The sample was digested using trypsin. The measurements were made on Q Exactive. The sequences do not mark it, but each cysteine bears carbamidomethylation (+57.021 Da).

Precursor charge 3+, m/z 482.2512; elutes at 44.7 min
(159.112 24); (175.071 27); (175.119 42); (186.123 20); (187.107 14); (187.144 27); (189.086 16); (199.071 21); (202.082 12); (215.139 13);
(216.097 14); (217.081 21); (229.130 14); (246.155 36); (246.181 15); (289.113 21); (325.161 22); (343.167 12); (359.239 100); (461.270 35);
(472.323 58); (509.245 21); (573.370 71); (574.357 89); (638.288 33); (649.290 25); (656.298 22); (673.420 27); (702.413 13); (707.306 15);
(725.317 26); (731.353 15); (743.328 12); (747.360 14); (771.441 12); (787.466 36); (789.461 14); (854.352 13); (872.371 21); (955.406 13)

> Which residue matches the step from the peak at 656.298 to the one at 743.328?
The gap comes to 87.030. The residue that fits is serine (S), residue mass 87.032.

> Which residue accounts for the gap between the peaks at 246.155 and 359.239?
It works out to 113.084, which fits leucine or isoleucine (L/I) (residue mass 113.084).

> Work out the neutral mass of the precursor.
1443.732 Da. Working: subtract the proton mass 1.00728 from the m/z, then multiply by 3.

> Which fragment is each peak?
y(1) +R = 175.119 | y(2) +A = 246.155 | y(3) +I = 359.239 | y(4) +L = 472.323 | y(5) +T = 573.370 | y(6) +E = 702.413 | b(3) +EGR = 343.167 | b(6) +PSE = 656.298 | b(7) +S = 743.328 | b(8) +E = 872.371 | y(2)-NH3 = 229.130 | y(7)-H2O = 771.441 | b(3)-H2O = 325.161 | b(5)-H2O = 509.245 | b(6)-H2O = 638.288 | b(7)-H2O = 725.317 | b(9)-H2O = 955.406 | TL-CO internal = 187.144 | SE-CO internal = 189.086 | SE-H2O internal = 199.071 | TL internal = 215.139 | SE internal = 217.081

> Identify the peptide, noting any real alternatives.
#1 EGRPSESETLIAR | 0.99

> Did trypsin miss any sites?
It has none.

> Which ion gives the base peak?
m/z 359.239: y(3), the last 3 residues (IAR), charge 1+.

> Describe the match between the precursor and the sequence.
A theoretical m/z of 482.2512 puts the error at 0.0 ppm.